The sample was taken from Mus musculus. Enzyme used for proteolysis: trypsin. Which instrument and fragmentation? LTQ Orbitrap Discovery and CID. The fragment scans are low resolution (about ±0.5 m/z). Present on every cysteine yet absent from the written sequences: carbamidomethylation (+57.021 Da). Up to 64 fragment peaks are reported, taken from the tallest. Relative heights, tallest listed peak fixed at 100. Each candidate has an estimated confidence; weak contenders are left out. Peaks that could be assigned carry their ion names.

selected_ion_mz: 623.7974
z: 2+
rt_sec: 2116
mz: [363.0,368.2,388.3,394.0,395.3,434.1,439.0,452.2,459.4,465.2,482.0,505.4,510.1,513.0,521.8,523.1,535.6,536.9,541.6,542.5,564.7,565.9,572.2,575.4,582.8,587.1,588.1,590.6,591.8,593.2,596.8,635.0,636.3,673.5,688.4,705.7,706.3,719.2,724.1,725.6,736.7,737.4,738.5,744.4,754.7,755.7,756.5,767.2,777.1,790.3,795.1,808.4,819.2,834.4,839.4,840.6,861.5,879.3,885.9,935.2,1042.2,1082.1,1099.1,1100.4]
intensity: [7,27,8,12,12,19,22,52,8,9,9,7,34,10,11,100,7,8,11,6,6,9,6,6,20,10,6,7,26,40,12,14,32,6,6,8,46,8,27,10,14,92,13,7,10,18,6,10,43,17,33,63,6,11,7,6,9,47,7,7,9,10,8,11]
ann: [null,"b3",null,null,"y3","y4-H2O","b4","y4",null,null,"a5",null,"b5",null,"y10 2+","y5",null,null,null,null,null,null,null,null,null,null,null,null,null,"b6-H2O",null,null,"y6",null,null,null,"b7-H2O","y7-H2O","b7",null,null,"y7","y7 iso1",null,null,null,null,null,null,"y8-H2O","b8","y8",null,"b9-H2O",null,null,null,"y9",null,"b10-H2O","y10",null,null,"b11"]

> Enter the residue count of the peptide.
It has 12 residues.

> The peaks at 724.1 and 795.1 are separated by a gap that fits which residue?
The two peaks differ by 71.0; this matches alanine (A), residue mass 71.0.

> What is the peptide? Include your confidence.
- FGM(diox)AATLAGTM(ox)K - high

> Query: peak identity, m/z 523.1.
What appears at m/z 523.1 is y5, namely the last 5 residues (AGTMK), charge 1+.

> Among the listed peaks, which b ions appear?
b3, b4, b5, b7, b8 and b11.